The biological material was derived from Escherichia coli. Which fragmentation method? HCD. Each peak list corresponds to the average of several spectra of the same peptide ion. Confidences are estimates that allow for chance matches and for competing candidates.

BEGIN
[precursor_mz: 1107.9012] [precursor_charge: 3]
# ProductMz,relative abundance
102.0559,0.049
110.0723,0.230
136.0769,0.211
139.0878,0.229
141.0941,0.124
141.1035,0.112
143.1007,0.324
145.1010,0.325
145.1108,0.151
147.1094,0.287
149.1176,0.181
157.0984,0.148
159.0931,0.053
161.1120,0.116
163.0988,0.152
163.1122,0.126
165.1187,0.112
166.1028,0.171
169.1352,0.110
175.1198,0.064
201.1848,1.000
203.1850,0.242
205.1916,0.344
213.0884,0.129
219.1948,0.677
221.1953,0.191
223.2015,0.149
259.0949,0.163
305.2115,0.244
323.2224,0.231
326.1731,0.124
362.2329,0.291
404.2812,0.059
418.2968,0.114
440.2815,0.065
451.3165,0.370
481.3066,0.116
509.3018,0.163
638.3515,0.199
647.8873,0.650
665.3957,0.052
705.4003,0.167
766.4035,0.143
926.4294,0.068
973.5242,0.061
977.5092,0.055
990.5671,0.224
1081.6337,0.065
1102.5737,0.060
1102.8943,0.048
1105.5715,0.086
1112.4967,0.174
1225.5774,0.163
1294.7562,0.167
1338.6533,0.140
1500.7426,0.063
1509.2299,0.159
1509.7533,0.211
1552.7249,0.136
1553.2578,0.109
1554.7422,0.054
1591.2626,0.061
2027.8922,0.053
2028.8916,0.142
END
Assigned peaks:
  451.3165 y1 +K(+304.21)
  1081.6337 y6
  1294.7562 y8 +GR
  647.8873 y8++
  705.4003 y9++ +N(+0.98)
  362.2329 b1 +(+304.21)-G
  509.3018 b2 +F
  638.3515 b3 +E
  766.4035 b4 +Q
  926.4294 b5 +C(+57.02)
  1112.4967 b7 +GE
  1225.5774 b8 +L
  1338.6533 b9 +L
  1554.7422 b11 +SE
  481.3066 a2
  102.0559 imm(E)
  305.2115 intact tag
Suggested sequence: (+304.21)-GFEQC(+57.02)GELLSENMIN(+0.98)GRPIC(+57.02)LFK(+304.21) (98%)
PTMs: an iTRAQ 8-plex tag on the N-terminus, carbamidomethylation on C5, deamidation on N15, carbamidomethylation on C20 and an iTRAQ 8-plex tag on K23 | Chemical formula: C131[13C]14H233N37[15N]2O43S3 | Monoisotopic mass: 3320.6817 Da | Bond coverage: 13 of 22 | Protein match: Protein YecM (yecM, P52007) | Location: 59-81 | Order taken from the database: G6-E7, S10-E11, N12-I14, G16-R17, P18-F22